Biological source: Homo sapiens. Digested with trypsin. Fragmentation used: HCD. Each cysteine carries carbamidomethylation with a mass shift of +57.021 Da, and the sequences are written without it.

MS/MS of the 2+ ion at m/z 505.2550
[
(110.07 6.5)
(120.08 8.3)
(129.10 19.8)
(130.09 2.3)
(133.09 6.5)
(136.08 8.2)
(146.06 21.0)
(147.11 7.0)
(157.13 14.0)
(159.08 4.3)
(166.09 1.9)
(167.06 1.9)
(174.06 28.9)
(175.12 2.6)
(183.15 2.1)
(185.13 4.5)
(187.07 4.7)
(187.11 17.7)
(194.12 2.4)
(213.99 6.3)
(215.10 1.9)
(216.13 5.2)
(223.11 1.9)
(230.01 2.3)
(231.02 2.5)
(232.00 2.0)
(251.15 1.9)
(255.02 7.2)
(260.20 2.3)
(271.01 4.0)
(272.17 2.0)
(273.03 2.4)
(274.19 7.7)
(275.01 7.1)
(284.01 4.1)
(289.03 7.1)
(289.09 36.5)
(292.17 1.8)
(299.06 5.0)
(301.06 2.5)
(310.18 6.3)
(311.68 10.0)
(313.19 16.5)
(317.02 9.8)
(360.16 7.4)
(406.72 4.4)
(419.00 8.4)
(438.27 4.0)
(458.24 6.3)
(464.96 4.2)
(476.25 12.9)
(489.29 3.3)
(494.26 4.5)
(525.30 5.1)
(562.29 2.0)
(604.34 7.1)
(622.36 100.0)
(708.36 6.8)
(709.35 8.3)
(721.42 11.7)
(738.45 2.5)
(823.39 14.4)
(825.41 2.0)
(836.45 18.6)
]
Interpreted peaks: 147.11 [y(1)] | 310.18 [y(2)] | 438.27 [y(3)] | 525.30 [y(4)] | 622.36 [y(5)] | 311.68 [y(5)²⁺] | 721.42 [y(6)] | 836.45 [y(7)] | 174.06 [b(1)] | 289.09 [b(2)] | 129.10 [y(1)-H2O] | 130.09 [y(1)-NH3] | 292.17 [y(2)-H2O] | 604.34 [y(5)-H2O] | 146.06 [a(1)] | 360.16 [a(3)] | 187.11 [int. DV-CO] | 215.10 [int. DV] | 216.13 [int. SK] | 313.19 [int. PSK] | 476.25 [int. PSKY] | 136.08 [Y immonium]
Match: [Acetyl]-MDVPSKYK, 0.99
Mods: acetylation on the N-terminus; Chemical formula: C45H72N10O14S; Theoretical neutral mass: 1008.4950 Da; Cleavages seen: 7 of 7; Protein: Polycomb group RING finger protein 2 (PCGF2, P35227); Location: 185-192; Protein's organism: Homo sapiens; Order not fixed by the main ion series: none